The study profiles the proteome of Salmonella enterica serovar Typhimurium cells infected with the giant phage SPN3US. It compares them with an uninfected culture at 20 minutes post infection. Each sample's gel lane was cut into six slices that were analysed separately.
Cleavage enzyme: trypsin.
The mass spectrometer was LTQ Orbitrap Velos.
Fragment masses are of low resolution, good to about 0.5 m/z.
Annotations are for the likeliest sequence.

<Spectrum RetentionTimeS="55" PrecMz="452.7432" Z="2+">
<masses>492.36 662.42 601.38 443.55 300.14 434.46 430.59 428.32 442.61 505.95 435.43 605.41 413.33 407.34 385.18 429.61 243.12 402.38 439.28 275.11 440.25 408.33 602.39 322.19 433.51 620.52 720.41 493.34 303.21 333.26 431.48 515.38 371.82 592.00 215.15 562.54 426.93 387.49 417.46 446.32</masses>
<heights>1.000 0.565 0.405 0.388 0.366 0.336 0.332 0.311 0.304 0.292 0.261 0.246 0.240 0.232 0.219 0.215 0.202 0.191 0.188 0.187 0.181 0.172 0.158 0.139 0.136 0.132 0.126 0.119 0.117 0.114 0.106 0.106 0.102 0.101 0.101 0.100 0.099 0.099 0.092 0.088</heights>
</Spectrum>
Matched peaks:
ion	m/z
y2 +FR	322.19
y4 +GL	492.36
y5 +I	605.41
y5^2+	303.21
y6 +D	720.41
b3 +(+26)-TGD	300.14
b4 +I	413.33
parent-H2O^2+	443.55
y4 iso1	493.34
Top hit: (+26)-TGDIGLFR, probability 85%
Mods: an acetaldehyde adduct on the N-terminus | Precursor error: -10.6 ppm | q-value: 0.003 | Neutral mass: 903.472 Da | Residues the ladder does not order: T1-G2, G5-L6, F7-R8